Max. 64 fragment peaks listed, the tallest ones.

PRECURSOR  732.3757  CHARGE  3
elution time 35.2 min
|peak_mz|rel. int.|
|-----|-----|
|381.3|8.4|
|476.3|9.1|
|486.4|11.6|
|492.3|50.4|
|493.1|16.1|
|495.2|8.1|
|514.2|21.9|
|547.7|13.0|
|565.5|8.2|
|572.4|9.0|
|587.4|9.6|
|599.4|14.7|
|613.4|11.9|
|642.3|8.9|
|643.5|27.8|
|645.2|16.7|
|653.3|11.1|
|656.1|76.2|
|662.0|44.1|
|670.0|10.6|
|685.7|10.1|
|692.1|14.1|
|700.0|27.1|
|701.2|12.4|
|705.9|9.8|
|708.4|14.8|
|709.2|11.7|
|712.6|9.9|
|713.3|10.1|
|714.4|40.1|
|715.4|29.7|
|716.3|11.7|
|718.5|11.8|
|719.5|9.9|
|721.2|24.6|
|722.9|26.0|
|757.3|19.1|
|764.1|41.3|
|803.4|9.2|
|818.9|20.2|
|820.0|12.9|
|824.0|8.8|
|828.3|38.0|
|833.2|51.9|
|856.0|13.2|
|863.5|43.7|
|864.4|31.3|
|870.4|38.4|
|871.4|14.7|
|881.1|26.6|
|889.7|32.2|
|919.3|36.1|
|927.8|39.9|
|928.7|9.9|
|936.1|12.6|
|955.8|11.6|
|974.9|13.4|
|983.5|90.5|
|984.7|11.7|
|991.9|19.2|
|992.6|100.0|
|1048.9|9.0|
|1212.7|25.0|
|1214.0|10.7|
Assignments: 492.3 [y9++], 643.5 [y6], 653.3 [b6-NH3], 662.0 [y18+++ or y12-H2O++], 757.3 [y7], 828.3 [y15++], 863.5 [y16++], 927.8 [y17++], 983.5 [y9], 984.7 [y9 M+1], 991.9 [y18++], 1048.9 [y19++], 1212.7 [b11]
Rank 1: VLEQAEGKVEEPENPAAKEK
Probability correct: 90%
PTMs: none
Calculated mass: 2194.1117 Da
Precursor error: -2.9 ppm
Intensity explained: 30%
Source protein: Chromodomain-helicase-DNA-binding protein 7 (CHD7, Q9P2D1)
Protein positions: 2167-2186
Organism: Homo sapiens
Observed mass: 2194.105 Da

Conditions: The biological source of the sample is Homo sapiens. Proteolysis: trypsin. Setup: LTQ Orbitrap Velos, CID. Fragment m/z values are accurate only to about 0.5.